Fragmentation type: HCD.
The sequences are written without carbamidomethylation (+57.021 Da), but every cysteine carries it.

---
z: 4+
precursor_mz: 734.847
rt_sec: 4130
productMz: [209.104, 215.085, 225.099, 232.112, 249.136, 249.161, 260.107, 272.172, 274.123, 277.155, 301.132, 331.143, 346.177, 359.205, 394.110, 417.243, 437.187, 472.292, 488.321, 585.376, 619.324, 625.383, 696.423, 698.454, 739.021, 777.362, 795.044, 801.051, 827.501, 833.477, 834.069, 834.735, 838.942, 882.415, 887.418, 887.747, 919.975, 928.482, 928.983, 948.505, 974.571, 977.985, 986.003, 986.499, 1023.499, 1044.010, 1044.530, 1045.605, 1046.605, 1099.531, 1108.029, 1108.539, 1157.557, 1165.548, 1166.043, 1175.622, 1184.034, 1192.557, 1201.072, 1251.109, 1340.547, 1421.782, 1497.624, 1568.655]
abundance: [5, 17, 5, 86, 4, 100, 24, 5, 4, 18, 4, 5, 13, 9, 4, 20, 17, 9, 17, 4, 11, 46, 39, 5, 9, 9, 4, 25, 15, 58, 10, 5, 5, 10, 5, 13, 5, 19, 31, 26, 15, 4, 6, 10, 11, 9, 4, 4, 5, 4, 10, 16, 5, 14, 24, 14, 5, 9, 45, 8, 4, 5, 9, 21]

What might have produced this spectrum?
YICVADEDDYRDFVNLDHAHSLLR (confidence 99%)

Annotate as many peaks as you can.
y4: 488.32
y5: 625.38
y6: 696.42
y7: 833.48
y7^2: 417.24
y8: 948.51
y10: 1175.62
y12: 1421.78
y15^2: 928.48
y15^3: 619.32
y16^2: 986.00
y18^2: 1108.03
y18^3: 739.02
y19^2: 1165.55
y19^3: 777.36
y20^2: 1201.07
y20^3: 801.05
y21^3: 834.07
y22^3: 887.42
b2: 277.16
b3: 437.19
y15-NH3^2: 919.98
y18-NH3^2: 1099.53
y20-NH3^2: 1192.56
b12-H2O: 1497.62
a2: 249.16
internal HA: 209.10
internal HS: 225.10
internal CV-CO: 232.11
internal CV: 260.11
internal IC: 274.12
internal CVA: 331.14
y22^3 13C: 887.75
y15^2 13C: 928.98
y16^2 13C: 986.50
y18^2 13C: 1108.54
y19^2 13C: 1166.04

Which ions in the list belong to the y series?
y4, y5, y6, y7, y8, y10, y12, y15, y16, y18, y19, y20, y21 and y22.